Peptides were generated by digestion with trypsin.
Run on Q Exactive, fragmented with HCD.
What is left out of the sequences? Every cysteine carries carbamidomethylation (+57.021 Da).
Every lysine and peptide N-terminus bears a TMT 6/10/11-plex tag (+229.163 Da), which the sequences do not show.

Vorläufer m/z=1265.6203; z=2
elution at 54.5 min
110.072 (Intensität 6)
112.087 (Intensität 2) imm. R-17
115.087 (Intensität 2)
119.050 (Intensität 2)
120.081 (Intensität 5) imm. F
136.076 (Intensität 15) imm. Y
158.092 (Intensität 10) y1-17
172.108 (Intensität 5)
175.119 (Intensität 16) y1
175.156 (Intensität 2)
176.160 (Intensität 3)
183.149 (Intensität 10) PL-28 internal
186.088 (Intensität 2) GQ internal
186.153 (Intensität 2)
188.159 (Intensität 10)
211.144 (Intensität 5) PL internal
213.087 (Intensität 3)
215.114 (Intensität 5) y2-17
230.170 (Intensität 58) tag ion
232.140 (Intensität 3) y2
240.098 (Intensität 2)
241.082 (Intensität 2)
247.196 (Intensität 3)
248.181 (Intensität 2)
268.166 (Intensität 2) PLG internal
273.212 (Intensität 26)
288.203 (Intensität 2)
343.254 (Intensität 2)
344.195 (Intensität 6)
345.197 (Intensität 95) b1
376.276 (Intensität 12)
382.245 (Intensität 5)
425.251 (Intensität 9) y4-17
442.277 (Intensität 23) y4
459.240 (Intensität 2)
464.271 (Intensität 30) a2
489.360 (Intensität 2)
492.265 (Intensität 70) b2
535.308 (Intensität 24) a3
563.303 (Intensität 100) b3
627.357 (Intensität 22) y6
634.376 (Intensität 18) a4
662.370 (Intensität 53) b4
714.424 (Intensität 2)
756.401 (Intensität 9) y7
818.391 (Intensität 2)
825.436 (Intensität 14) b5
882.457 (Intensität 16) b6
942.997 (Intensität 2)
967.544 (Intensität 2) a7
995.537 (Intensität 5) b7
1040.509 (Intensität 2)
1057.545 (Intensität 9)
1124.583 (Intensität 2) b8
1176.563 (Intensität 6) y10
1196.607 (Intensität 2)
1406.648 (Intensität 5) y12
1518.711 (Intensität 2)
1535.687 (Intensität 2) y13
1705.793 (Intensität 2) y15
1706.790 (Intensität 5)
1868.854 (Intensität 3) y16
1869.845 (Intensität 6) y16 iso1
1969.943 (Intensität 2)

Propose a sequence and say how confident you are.
DFAVYGLETEYQEEGQPLGR 99%

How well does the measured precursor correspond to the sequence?
The m/z calculates to 1265.6186, so the error is +1.3 ppm.

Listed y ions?
y1, y2, y4, y6, y7, y10, y12, y13, y15 and y16.

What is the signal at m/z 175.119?
m/z 175.119 is y1: the last residue (R), charge 1+.

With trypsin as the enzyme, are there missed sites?
None were missed.